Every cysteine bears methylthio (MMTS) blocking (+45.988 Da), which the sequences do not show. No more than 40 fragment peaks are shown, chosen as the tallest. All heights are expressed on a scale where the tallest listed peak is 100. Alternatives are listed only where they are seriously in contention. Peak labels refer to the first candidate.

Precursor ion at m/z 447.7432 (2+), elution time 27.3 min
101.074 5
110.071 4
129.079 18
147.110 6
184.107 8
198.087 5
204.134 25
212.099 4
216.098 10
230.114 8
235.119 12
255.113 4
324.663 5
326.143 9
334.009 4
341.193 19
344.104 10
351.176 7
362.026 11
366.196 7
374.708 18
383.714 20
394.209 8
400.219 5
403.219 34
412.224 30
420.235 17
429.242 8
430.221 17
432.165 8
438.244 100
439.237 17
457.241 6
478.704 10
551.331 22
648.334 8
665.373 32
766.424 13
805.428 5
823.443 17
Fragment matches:
- 110.071: immonium H
- 198.087: int(TN-H2O)
- 204.134: y2
- 216.098: int(TN)
- 230.114: b3
- 235.119: int(PH)
- 326.143: b4-H2O
- 341.193: y3
- 374.708: y7-H2O(2+)
- 383.714: y7(2+)
- 403.219: y8-H2O(2+)
- 412.224: y8(2+)
- 420.235: y4-H2O
- 438.244: y4
- 457.241: b5
- 551.331: y5
- 665.373: y6
- 766.424: y7
- 805.428: y8-H2O
- 823.443: y8
Hits:
  AGTNLPHGK - 0.99
Monoisotopic mass: 893.4719 Da; Bond coverage: 7 of 8; Neutral mass: 893.472 Da; Order taken from the database: G8-K9

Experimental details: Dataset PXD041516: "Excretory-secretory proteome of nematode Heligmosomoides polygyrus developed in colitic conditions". The sample analysed here came from Heligmosomoides polygyrus bakeri. Conditions of this sample: material: excretory-secretory products; time: L4 stage (6 days post infection). The peptides come from proteins digested with trypsin. The measurements were made on LTQ Orbitrap Elite.